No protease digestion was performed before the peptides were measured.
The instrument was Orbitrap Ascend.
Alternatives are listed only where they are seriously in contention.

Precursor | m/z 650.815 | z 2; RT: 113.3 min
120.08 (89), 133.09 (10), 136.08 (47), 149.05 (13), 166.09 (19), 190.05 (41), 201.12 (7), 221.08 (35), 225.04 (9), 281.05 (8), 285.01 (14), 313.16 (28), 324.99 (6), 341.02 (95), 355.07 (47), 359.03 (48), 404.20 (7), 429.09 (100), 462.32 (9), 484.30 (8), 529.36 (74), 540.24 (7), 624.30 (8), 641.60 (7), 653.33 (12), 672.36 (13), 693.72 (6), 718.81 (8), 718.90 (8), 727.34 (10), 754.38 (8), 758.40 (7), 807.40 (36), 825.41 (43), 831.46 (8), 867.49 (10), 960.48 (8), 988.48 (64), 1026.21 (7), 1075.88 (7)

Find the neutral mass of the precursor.
1299.615 Da, from (m/z − 1.00728) × 2.

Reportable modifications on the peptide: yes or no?
No, none to report.

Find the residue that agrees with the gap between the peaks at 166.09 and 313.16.
The difference is 147.07, which corresponds to phenylalanine (F), residue mass 147.07.

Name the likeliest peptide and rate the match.
SHVSELTAYFF, 99%

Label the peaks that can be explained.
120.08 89 imm(F)
133.09 10 ?
136.08 47 imm(Y)
149.05 13 ?
166.09 19 y1
190.05 41 ?
201.12 7 ?
221.08 35 ?
225.04 9 ?
281.05 8 ?
285.01 14 ?
313.16 28 y2
324.99 6 ?
341.02 95 ?
355.07 47 ?
359.03 48 ?
404.20 7 b8-H2O²⁺
429.09 100 ?
462.32 9 ?
484.30 8 ?
529.36 74 ?
540.24 7 b5
624.30 8 ?
641.60 7 ?
653.33 12 b6
672.36 13 ?
693.72 6 ?
718.81 8 ?
718.90 8 ?
727.34 10 ?
754.38 8 b7
758.40 7 ?
807.40 36 b8-H2O
825.41 43 b8
831.46 8 ?
867.49 10 ?
960.48 8 a9
988.48 64 b9
1026.21 7 ?
1075.88 7 ?